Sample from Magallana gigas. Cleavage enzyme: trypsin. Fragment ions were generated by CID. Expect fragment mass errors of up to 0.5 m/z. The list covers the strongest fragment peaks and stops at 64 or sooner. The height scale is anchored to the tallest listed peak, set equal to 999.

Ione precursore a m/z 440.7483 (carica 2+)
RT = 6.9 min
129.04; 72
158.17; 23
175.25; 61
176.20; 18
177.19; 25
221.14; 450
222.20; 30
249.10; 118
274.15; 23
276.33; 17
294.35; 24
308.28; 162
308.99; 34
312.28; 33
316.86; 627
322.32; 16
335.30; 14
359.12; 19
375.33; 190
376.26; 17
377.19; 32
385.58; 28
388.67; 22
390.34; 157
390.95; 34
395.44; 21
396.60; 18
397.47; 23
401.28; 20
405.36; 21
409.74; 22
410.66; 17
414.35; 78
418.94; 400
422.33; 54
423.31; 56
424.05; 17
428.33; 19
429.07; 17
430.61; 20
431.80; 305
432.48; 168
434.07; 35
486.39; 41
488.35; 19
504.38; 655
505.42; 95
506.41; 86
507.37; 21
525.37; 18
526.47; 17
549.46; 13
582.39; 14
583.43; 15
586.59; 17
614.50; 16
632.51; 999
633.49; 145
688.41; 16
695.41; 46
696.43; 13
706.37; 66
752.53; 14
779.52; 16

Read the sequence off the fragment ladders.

The 2+ precursor ion, m/z 440.7483, has neutral mass 879.482 Da.

From the C-terminus, the y series, with water plus one proton (19.018) as its origin:
y1 175.25: +156.23 = R
y2 274.15: +98.90 = V
y3 375.33: +101.18 = T
y4 504.38: +129.05 = E
y5 632.51: +128.13 = K/Q
Interval from the last y ion to the full peptide (MH+): 247.98 = maybe F + T, or M(+15.99) + T; order not shown

b-ion ladder, read starting at the N-terminus, from a single proton (1.007):
b2 249.10: +248.09 = maybe F + T, or M(+15.99) + T; order not shown
b3 377.19: +128.09 = K/Q
b(n) 706.37: +329.18 = a stretch of undetermined residues
The gap from the last b ion to the whole peptide (MH+, less water) is 156.11, which corresponds to R

Partial sequence: [248.09 Da](K/Q)ETVR.

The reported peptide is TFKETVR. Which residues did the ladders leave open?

248.09 = TF (calculated 248.116)
The whole peptide comes to 879.481 Da, against 879.482 measured.

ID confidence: 99%
Peaks accounted for: [(158.17, "y1-NH3"), (175.25, "y1"), (221.14, "a2"), (249.10, "b2"), (274.15, "y2"), (316.86, "y5²⁺"), (375.33, "y3"), (376.26, "y3+i"), (377.19, "b3"), (390.34, "y6²⁺"), (431.80, "precursor-H2O²⁺"), (486.39, "y4-H2O"), (504.38, "y4"), (505.42, "y4+i"), (632.51, "y5"), (633.49, "y5+i"), (706.37, "b6")]